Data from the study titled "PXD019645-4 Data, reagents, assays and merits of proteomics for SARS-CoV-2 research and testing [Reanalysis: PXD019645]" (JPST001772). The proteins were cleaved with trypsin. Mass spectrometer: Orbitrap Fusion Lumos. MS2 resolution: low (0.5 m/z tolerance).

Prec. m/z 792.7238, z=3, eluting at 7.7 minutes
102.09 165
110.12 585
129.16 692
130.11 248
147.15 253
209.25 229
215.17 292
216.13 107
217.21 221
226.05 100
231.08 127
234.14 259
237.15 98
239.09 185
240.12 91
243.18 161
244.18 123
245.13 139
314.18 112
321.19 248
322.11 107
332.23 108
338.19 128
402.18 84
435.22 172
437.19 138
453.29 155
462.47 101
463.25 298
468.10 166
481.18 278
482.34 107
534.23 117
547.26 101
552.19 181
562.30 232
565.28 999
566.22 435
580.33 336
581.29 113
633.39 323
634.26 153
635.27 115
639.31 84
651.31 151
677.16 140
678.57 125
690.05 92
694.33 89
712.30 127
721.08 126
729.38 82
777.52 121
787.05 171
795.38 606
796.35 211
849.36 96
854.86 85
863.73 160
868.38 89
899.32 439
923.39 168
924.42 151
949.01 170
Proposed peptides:
1) ELTHVASENETELKTEPFSSK 99%
Mods: none; Theoretical neutral mass: 2375.1492 Da; Backbone bonds with an ion: 12 of 20; Precursor neutral mass: 2375.150 Da; Order taken from the database: E1-L2, T3-H4, S7-L13
Ion assignments:
m/z 102.09: a1
m/z 110.12: imm H
m/z 129.16: y1-H2O
m/z 147.15: y1
m/z 215.17: a2
m/z 234.14: y2
m/z 243.18: b2
m/z 321.19: y3
m/z 462.47: y8^2
m/z 463.25: b4-H2O
m/z 468.10: y4
m/z 481.18: b4
m/z 482.34: b4 13C
m/z 562.30: b5-H2O
m/z 565.28: y5
m/z 566.22: y5 13C
m/z 580.33: b5
m/z 581.29: b5 13C
m/z 651.31: b6
m/z 694.33: y6
m/z 787.05: parent-H2O^3
m/z 795.38: y7
m/z 796.35: y7 13C
m/z 849.36: b8-H2O
m/z 863.73: y15^2
m/z 899.32: y16^2
m/z 923.39: y8